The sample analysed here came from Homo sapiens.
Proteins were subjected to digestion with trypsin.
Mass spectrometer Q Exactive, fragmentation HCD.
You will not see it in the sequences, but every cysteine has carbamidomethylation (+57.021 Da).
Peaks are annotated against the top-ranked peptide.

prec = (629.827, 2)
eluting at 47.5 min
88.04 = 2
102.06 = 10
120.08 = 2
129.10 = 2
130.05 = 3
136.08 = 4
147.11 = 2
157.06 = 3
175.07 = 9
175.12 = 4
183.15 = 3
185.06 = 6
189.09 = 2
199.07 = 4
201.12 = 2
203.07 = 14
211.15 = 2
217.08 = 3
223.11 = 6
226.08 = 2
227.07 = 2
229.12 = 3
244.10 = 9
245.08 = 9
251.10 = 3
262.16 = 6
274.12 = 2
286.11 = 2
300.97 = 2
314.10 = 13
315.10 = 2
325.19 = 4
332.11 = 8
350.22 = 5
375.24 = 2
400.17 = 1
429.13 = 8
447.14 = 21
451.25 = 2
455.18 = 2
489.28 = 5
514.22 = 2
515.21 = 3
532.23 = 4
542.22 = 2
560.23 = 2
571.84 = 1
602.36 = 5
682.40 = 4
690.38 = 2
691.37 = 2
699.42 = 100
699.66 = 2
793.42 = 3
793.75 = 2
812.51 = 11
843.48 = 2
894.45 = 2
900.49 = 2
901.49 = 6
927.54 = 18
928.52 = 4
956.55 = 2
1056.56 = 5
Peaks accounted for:
ion	m/z
y1 +R	175.12
y2 +S	262.16
y3 +I	375.24
y4 +N	489.28
y5 +L	602.36
y6 +P	699.42
y6^2+	350.22
y7 +L	812.51
y8 +D	927.54
b2 +DS	203.07
b3 +E	332.11
b4 +D	447.14
b5 +L	560.23
y6-NH3	682.40
b2-H2O	185.06
b3-H2O	314.10
b4-H2O	429.13
b5-H2O	542.22
a1	88.04
a2	175.07
a5	532.23
internal LP-CO	183.15
internal SE-CO	189.09
internal SE-H2O	199.07
internal IS	201.12
internal LP	211.15
internal SE	217.08
internal ED-H2O	227.07
internal DL	229.12
internal ED	245.08
internal PLN	325.19
E immonium	102.06
Candidate peptides:
- DSEDLPLNISR, 50%
- DSEDIPLNLSR, 50%
The sequence fits with Ile and with Leu.
Measured neutral mass: 1257.639 Da